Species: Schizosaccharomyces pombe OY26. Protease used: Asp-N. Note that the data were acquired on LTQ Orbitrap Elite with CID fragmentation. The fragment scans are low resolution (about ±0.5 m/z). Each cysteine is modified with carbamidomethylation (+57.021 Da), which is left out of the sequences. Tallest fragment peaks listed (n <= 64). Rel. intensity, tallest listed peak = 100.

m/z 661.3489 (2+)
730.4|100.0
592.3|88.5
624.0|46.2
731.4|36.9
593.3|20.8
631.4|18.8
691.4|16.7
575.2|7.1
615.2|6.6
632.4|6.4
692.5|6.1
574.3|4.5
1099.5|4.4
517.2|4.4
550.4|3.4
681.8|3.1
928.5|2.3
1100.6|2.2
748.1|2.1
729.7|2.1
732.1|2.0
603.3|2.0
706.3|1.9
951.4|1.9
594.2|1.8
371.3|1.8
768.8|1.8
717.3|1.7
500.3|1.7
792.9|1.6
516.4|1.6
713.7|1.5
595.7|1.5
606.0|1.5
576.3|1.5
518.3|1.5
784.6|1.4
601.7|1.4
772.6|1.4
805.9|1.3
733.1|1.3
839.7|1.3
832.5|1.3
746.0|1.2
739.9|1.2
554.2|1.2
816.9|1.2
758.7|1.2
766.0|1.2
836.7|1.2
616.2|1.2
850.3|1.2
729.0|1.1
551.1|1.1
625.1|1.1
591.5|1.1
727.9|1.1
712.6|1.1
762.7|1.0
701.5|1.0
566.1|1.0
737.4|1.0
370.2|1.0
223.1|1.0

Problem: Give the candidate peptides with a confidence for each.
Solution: DVRFIVPTGNFG
Confidence: 99%

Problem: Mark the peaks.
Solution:
mz,ion
730.4,b6
592.3,y6
624.0,b11^2
731.4,b6 13C
593.3,y6 13C
631.4,b5
691.4,y7
575.2,y6-NH3
632.4,b5 13C
692.5,y7 13C
574.3,y6-H2O
1099.5,b10
550.4,b10^2
928.5,b8
1100.6,b10 13C
576.3,y6-NH3 13C